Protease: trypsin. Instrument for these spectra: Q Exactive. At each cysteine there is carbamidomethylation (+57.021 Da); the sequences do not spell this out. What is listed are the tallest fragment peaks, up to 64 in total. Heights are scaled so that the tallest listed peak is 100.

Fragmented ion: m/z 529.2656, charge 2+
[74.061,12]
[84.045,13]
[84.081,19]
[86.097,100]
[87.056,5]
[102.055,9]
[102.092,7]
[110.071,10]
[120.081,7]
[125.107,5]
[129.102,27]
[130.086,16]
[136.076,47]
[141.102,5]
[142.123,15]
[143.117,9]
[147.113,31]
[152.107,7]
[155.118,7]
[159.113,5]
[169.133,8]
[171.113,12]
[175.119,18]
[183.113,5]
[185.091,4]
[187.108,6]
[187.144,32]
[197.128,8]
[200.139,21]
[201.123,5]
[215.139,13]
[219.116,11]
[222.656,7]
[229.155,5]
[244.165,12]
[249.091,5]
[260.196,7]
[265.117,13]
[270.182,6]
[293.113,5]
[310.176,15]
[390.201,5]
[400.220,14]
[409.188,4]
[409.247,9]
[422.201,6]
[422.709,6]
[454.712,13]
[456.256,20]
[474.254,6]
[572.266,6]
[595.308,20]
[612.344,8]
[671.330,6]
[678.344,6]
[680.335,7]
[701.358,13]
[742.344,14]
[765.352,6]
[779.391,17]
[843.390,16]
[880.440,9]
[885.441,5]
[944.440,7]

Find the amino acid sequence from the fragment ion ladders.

A precursor at m/z 529.2656 with charge 2+ means a neutral mass of 1056.517 Da.

y ions read from the C-terminal end; the starting point is water plus a proton (19.018):
y1 147.113: +128.095 = K
y2 310.176: +163.063 = Y
y3 409.247: +99.071 = V
y ion 595.308: +186.061 = perhaps W, or A + D, or E + G (order unknown)
y ion 742.344: +147.036 = M(+15.99)
y ion 843.390: +101.046 = T
y ion 944.440: +101.050 = T
From: last y ion; to: whole peptide (MH+); difference: 113.08 = L/I

Combined: LTTM(ox)<gap 186.061>VYK. These steps give only the mass of each gap. Each L may be isoleucine.

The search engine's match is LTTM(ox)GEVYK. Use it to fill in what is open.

The gap of 186.061 is GE, calculated 186.064.
Total: 1056.516 Da calculated, 1056.517 Da from the precursor.

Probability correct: 99%
What each peak is: {"74.061": "Imm-T", "84.045": "Imm-E-18", "84.081": "Imm-K-17", "86.097": "Imm-L/I", "102.055": "Imm-E", "129.102": "y1-18", "130.086": "y1-17", "136.076": "Imm-Y", "147.113": "y1", "187.144": "a2", "197.128": "b2-18", "215.139": "b2", "249.091": "TM(ox) internal", "310.176": "y2", "390.201": "y7-64(2+)", "409.247": "y3", "422.201": "y7(2+)", "595.308": "y5", "678.344": "y6-64", "742.344": "y6", "779.391": "y7-64", "843.390": "y7", "880.440": "y8-64", "944.440": "y8"}